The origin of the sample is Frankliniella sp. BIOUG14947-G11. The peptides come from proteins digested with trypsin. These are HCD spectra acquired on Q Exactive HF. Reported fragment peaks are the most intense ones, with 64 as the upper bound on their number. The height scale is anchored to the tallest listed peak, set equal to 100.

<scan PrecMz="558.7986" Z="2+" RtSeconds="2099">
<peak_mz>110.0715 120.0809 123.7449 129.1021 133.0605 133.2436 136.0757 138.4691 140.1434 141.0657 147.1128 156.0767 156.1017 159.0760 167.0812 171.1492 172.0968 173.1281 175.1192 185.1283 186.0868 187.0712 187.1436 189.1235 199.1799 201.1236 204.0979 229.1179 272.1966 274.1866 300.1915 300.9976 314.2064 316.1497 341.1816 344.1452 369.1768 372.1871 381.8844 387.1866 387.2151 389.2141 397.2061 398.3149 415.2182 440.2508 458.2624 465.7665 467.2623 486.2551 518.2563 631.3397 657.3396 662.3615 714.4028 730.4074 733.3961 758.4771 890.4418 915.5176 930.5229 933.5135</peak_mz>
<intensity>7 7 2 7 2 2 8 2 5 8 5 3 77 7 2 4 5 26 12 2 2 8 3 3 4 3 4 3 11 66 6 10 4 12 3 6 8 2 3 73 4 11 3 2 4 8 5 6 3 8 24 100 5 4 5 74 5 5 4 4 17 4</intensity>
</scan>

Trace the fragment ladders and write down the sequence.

Precursor record: m/z 558.7986 | charge 2+ | neutral mass 1115.583 Da.

The y-ion series, read from the C-terminus, with a start of 19.018 (water plus a proton):
y1 175.1192: +156.1014 = R
y2 274.1866: +99.0674 = V
y3 389.2141: +115.0275 = D
y4 518.2563: +129.0422 = E
y5 631.3397: +113.0834 = L/I
y6 730.4074: +99.0677 = V
y? 930.5229: +200.1155 = a gap consistent with L/I + S, or T + V
Between the last y ion and the whole peptide (MH+): 186.07 = a gap consistent with W, or A + D, or E + G

Starting from a proton (1.007), the b series reads from the N-terminus:
b? 187.0712: +186.0639 = a gap consistent with W, or A + D, or E + G
b? 387.1866: +200.1154 = a gap consistent with L/I + S, or T + V
b? 486.2551: +99.0685 = V

Sequence with mass gaps: {186.0639}{200.1154}VLEDVR. L = Leu or Ile.

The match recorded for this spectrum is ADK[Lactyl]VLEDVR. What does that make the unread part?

Gap 186.0639 -> AD (186.064)
Gap 200.1154 -> K[Lactyl] (200.116)
Calculated mass 1115.582 Da; observed 1115.583 Da.

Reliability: strong
Identified fragments: 175.12 [y1 +R], 274.19 [y2 +V], 389.21 [y3 +D], 518.26 [y4 +E], 631.34 [y5 +L], 730.41 [y6 +V], 930.52 [y7 +K[Lactyl]], 465.77 [y7++], 187.07 [b2 +AD], 387.19 [b3 +K[Lactyl]], 486.26 [b4 +V], 372.19 [y3-NH3], 369.18 [b3-H2O], 159.08 [a2], 458.26 [a4], 272.20 [int. K[Lactyl]V-CO], 300.19 [int. K[Lactyl]V], 316.15 [int. DK[Lactyl]], 344.15 [int. EDV], 415.22 [int. DK[Lactyl]V]